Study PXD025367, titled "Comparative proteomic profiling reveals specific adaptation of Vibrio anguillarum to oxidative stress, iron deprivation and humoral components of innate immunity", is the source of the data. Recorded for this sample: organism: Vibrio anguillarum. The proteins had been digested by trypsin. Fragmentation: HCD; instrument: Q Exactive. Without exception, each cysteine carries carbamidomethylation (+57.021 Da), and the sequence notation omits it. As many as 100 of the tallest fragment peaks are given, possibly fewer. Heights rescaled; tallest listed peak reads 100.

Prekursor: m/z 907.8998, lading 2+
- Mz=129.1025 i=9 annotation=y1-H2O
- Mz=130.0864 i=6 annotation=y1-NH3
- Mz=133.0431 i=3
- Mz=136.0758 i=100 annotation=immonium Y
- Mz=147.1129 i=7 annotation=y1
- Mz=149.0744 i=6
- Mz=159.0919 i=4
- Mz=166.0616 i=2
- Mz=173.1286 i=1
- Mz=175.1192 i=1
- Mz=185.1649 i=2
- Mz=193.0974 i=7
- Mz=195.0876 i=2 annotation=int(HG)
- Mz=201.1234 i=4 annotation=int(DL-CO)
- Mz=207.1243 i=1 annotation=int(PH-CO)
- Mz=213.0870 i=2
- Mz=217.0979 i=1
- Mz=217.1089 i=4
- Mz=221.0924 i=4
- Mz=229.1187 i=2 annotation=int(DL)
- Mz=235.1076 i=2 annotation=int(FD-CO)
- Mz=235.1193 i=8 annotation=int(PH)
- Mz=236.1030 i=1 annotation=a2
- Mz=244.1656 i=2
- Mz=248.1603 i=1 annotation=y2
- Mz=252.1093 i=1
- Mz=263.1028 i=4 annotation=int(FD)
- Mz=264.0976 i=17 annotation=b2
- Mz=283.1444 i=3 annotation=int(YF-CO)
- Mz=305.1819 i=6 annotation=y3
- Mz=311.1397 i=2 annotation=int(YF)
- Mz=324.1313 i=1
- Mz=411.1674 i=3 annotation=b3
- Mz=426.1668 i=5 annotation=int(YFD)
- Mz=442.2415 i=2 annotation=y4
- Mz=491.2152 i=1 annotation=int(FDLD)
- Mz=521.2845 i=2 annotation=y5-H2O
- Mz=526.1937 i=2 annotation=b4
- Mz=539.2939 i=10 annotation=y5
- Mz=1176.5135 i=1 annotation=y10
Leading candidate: [+43.0058]-GYFDLDEETYPHGTK - 85%; alternatively other - 15%
Elemental formula: C81H111N19O29; Monoisotopic mass: 1813.7795 Da; Precursor mass error: +3.0 ppm; Intensity explained: 82%; Observed mass: 1813.785 Da